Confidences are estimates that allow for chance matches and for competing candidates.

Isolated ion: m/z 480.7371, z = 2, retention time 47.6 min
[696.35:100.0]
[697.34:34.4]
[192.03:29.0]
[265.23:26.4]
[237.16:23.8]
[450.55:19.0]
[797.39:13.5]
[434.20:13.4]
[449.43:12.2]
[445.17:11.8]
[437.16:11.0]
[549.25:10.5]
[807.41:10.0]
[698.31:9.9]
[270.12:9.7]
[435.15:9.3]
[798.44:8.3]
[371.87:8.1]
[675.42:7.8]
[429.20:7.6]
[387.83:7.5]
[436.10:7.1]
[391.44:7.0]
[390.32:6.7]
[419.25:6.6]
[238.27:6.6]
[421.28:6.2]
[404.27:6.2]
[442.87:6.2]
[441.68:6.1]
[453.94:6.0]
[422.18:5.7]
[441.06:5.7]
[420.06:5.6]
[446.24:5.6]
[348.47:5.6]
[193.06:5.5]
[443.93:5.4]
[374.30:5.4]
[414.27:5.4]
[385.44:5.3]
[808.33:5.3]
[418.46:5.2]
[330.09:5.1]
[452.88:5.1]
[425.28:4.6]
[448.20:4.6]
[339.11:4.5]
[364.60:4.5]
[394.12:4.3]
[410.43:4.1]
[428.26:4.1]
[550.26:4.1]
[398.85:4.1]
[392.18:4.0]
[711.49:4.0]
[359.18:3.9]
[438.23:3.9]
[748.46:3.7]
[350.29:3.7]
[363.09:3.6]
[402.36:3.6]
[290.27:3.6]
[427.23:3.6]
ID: YTFDSVTK (98%)
Modified residues: none
Formula: C44H65N9O15
Mass error: -0.4 ppm
Intensity explained: 40%
Cleavages seen: 4 of 7
Protein: Carmine, isoform A (cm, O76928)
Neutral mass: 959.460 Da
Order taken from the database: S5-K8
Ions assigned: y4 at 434.20, y5 at 549.25, y6 at 696.35, y7 at 797.39, b2 at 265.23, b3-H2O at 394.12, a2 at 237.16, y5 isotope at 550.26, y6 isotope at 697.34, y7 isotope at 798.44

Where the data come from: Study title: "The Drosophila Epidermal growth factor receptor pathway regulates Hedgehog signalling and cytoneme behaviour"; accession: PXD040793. Origin (species): Drosophila melanogaster. Experimental condition: material: whole larvae; genotype: act-Gal4, Gal80ts > UAS-RFP; treatment: RFP-Trap pull-down of RFP alone (control); time: 18 h transgene expression; extract: RFP-Trap immunoprecipitate. enzyme=trypsin. Run on LTQ Orbitrap Velos, fragmented with CID. Expect fragment mass errors of up to 0.5 m/z.